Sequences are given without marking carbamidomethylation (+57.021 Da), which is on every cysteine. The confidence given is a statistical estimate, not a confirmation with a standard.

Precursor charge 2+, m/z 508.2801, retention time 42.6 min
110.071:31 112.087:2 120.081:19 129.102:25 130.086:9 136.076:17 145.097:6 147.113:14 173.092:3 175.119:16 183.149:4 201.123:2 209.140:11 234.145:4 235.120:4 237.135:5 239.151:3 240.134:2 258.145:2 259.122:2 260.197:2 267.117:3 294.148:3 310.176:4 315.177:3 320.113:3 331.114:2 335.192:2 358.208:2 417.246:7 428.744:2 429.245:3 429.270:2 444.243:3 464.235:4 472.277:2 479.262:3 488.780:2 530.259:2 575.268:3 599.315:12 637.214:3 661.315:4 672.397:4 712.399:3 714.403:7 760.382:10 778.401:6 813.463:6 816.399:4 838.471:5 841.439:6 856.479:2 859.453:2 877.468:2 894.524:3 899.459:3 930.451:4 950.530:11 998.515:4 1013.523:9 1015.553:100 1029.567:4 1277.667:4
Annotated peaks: 175.12 y1 | 417.25 y3 | 661.32 y5 | 760.38 y6 | 599.32 b5 | 712.40 b6 | 841.44 b7 | 899.46 y7-17 | 239.15 b2-17 | 1015.55 prec | 112.09 imm R-17
Hits:
1. VRVEDLER 90%
Cleavages seen: 5 of 7; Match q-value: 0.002; Measured neutral mass: 1014.546 Da

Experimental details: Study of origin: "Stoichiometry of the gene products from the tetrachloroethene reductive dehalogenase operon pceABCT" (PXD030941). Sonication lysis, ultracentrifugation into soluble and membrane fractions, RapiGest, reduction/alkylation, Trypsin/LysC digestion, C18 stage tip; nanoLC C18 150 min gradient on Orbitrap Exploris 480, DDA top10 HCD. The protease here was trypsin. These spectra were measured on Orbitrap Exploris 480.